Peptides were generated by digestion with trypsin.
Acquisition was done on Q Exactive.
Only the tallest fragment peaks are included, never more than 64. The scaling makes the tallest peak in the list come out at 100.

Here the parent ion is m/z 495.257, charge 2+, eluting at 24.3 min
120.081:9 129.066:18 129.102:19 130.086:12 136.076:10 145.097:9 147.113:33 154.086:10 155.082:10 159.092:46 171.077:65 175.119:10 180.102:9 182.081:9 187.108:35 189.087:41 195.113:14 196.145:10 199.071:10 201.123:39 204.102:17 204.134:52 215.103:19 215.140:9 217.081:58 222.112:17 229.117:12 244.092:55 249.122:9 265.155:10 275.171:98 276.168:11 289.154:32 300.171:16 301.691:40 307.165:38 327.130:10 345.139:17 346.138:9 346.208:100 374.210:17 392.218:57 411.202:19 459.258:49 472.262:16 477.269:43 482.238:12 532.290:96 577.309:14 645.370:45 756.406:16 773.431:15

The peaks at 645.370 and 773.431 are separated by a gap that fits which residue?
The gap amounts to 128.061; the matching residue is glutamine (Q) at residue mass 128.059.

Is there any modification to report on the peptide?
No modification to report.

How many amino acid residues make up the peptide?
9 residues.

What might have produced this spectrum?
TDQLWAAGK 99%

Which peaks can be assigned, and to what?
129.066 = internal AG, 129.102 = y1-H2O+, 130.086 = y1-NH3+, 147.113 = y1+, 159.092 = imm. W, 187.108 = y2-NH3+, 189.087 = a2+, 199.071 = b2-H2O+, 204.134 = y2+, 217.081 = b2+, 244.092 = internal DQ, 275.171 = y3+, 300.171 = internal LW, 327.130 = b3-H2O+, 345.139 = b3+, 346.208 = y4+, 532.290 = y5+, 645.370 = y6+, 756.406 = y7-NH3+, 773.431 = y7+

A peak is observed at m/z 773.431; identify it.
Ion y7+ is the peak at m/z 773.431: the last 7 residues (QLWAAGK), charge 1+.